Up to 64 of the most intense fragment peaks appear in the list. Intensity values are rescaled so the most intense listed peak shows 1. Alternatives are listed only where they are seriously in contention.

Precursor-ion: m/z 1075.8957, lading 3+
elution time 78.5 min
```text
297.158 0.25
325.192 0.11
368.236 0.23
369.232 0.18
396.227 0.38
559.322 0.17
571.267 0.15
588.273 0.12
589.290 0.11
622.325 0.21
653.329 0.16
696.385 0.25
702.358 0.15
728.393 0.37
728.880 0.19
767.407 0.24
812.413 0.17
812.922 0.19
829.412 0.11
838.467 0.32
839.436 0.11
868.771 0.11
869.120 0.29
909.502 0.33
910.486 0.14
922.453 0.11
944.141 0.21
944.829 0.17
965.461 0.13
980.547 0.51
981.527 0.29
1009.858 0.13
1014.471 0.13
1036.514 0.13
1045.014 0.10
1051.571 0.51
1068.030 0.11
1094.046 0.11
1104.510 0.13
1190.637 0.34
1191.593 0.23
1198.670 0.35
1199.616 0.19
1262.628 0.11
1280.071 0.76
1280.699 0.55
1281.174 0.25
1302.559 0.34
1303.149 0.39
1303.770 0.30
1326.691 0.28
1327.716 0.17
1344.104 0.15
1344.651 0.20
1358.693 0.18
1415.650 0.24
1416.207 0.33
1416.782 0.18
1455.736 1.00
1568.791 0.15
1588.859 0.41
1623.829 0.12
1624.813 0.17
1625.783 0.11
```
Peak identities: y5 (559.322), y6 +H (696.385), y7 +A (767.407), y8 +A (838.467), y9 +A (909.502), y10 +A (980.547), y11 +A (1051.571), y13 +QF (1326.691), y14 +E (1455.736), y15 +L (1568.791), b4 (297.158), b5 +V (396.227), b7 +PE (622.325), b16++ (829.412), y20-H2O++ (1068.030), y25-NH3++ (1358.693)
Peptide matches:
1. AGAPVPEPPKEEQQQALEQFAAAAAHSTPVR | 90%
Formula: C141H221N41O46
Monoisotopic mass: 3224.6214 Da
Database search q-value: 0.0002
Protein's organism: Homo sapiens
Observed mass: 3224.665 Da

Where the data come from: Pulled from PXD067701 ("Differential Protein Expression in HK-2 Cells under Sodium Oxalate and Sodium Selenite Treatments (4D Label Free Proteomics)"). This one is from Homo sapiens. Digestion was done with trypsin. Instrument used: Q Exactive. Fragmentation used: HCD.